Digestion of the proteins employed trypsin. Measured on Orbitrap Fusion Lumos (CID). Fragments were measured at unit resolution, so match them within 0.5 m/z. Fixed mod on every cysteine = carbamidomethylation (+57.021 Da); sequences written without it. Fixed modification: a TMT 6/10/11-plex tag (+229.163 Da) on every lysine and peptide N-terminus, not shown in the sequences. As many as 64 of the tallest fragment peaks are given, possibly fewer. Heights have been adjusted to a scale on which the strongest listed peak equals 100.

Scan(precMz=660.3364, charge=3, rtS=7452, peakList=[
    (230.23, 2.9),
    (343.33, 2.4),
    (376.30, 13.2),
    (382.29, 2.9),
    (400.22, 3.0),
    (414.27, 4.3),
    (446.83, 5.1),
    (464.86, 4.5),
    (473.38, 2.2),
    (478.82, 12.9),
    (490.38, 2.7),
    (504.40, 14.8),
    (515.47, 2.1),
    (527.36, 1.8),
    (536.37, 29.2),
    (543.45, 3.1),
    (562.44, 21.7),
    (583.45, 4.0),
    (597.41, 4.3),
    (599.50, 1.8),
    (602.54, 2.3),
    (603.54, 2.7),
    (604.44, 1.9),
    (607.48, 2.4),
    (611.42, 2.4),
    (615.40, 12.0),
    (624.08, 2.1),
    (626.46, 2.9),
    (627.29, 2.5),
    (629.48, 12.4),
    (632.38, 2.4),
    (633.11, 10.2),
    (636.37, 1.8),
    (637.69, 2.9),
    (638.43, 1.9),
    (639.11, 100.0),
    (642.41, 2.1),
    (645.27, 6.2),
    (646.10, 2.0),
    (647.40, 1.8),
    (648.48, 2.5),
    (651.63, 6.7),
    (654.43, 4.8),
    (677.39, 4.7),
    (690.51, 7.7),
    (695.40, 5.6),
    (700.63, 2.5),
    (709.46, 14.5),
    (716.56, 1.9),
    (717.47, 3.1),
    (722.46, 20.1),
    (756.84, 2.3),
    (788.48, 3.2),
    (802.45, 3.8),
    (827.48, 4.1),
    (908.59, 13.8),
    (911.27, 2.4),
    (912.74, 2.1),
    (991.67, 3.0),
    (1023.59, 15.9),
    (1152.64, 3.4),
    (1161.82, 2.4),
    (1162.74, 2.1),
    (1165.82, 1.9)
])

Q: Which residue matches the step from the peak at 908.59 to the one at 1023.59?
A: A gap of 115.00 fits aspartate (D), residue mass 115.03.

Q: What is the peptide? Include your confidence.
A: ISIM[Oxidation]HEDWCWK
Certainty: confident

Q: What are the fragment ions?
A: b1 343.33 | y1 376.30 | b5^2+ 414.27 | b6^2+ 478.82 | a3 515.47 | b7^2+ 536.37 | b3 543.45 | y2 562.44 | b8^2+ 629.48 | b4 690.51 | b9^2+ 709.46 | y3 722.46 | b10^2+ 802.45 | b5 827.48 | y4 908.59 | y5 1023.59 | y6 1152.64

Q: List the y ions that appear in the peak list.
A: y1, y2, y3, y4, y5 and y6.